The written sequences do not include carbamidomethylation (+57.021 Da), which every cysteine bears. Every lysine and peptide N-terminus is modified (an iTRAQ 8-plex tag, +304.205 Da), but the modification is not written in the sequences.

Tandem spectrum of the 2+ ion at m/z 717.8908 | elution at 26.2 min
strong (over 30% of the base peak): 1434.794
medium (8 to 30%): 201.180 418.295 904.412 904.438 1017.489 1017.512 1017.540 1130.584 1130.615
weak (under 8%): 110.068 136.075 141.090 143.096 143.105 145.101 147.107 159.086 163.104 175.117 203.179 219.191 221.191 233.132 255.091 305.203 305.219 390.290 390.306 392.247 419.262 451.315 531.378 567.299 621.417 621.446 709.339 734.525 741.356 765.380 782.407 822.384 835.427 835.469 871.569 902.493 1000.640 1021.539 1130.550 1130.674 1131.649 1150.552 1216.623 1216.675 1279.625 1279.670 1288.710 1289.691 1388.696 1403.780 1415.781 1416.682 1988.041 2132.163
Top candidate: LIYSSAFSSR [secure, 99%]
Elemental formula: C58[13C]7H103N16[15N]O19; Monoisotopic mass: 1433.7821 Da; Share of listed intensity explained: 16%; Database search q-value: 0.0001; Order not shown by the fragments: A6-S9
What each peak is: {"175.12": "y1", "567.30": "y5", "741.36": "y7", "904.41": "y8", "1017.49": "y9", "418.30": "b1", "531.38": "b2", "390.31": "a1", "136.08": "imm. Y"}

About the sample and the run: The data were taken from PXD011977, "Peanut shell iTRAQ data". The sample was prepared from Arachis hypogaea. The peptides result from digestion with trypsin. Instrument | TripleTOF 5600.